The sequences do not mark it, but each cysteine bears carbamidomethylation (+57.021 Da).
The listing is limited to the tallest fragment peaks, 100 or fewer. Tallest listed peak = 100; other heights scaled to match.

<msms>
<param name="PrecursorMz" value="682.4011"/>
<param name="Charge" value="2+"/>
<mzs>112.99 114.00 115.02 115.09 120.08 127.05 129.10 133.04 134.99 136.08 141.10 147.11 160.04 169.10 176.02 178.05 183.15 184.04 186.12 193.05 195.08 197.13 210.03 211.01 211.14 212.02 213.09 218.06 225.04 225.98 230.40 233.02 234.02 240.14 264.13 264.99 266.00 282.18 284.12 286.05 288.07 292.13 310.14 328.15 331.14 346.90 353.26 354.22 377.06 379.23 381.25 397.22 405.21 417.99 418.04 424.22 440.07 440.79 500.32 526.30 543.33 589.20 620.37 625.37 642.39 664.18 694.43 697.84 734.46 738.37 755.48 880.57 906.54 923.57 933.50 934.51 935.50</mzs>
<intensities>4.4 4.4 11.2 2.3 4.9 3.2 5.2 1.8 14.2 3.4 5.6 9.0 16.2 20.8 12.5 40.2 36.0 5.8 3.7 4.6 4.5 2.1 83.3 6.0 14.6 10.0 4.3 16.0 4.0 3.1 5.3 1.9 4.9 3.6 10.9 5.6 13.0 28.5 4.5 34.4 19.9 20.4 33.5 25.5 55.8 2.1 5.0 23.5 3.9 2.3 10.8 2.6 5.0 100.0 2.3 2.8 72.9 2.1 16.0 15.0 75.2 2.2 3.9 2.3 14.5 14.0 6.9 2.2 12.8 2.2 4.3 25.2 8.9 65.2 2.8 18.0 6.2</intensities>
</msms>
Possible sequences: no confident match
Observed mass: 1362.788 Da

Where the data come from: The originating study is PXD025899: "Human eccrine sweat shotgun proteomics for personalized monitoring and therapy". Organism: Homo sapiens. Experimental condition: material: eccrine sweat; clinical group: healthy. Protein cleavage by trypsin. Instrument = Q Exactive Plus. Note that fragments of known charge are reported as if singly charged.